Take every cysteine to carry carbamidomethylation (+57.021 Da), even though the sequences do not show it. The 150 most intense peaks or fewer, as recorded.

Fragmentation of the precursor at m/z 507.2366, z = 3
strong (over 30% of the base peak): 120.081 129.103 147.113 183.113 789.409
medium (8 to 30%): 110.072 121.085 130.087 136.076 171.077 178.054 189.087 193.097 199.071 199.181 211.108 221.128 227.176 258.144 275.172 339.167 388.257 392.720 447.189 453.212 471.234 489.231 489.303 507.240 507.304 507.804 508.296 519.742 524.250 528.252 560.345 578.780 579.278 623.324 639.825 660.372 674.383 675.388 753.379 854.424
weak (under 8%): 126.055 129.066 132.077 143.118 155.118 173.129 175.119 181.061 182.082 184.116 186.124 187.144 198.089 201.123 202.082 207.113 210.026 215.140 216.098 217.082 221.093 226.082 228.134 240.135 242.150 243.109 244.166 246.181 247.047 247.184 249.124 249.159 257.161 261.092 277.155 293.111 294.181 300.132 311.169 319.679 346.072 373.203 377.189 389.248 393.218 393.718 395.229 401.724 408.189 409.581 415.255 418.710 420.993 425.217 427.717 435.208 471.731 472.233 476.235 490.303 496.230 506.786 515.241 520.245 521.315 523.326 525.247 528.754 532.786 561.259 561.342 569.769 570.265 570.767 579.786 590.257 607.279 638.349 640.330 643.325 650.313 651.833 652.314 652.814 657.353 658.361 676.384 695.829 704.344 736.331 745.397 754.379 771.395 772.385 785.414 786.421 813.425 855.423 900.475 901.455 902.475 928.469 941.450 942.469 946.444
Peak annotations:
147.113,y(1) +K
294.181,y(2) +F
395.229,y(3) +T
523.326,y(4) +K
638.349,y(5) +D
319.679,y(5)++
753.379,y(6) +N(+0.98)
377.189,y(6)++
854.424,y(7) +T
427.717,y(7)++
941.450,y(8) +S
471.234,y(8)++
528.252,y(9)++ +N
578.780,y(10)++ +T
652.314,y(11)++ +F
435.208,y(11)+++
695.829,y(12)++ +S
217.082,b(2) +ES
129.103,y(1)-H2O
130.087,y(1)-NH3
277.155,y(2)-NH3
311.169,y(5)-NH3++
418.710,y(7)-H2O++
519.742,y(9)-NH3++
569.769,y(10)-H2O++
570.265,y(10)-NH3++
199.071,b(2)-H2O
447.189,b(4)-H2O
189.087,a(2)
120.081,F immonium
121.085,F immonium iso1
471.731,y(8)++ iso1
472.233,y(8)++ iso2
520.245,y(9)-NH3++ iso1
528.754,y(9)++ iso1
570.767,y(10)-NH3++ iso1
579.278,y(10)++ iso1
652.814,y(11)++ iso1
754.379,y(6) iso1
855.423,y(7) iso1
Proposed sequence: ESFTNSTN(+0.98)DKTFK, probability 0.99
Chemical formula: C65H98N16O26
Calculated monoisotopic mass: 1518.6838 Da
Precursor mass error: +2.7 ppm
Share of listed intensity explained: 35%
Bond coverage: 12 of 12
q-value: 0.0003
Organism: Saccharomyces cerevisiae
Residues whose order the peaks leave open: none

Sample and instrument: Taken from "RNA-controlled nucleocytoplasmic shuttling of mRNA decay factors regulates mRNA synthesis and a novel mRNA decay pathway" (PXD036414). Sample from Saccharomyces cerevisiae. The sample: treatment: anti-FLAG pull-down (bait Xrn1-FLAG); extract: SDS-PAGE in-gel tryptic digest. The enzyme used for digestion was trypsin. Note that the data were acquired on Q Exactive with HCD fragmentation.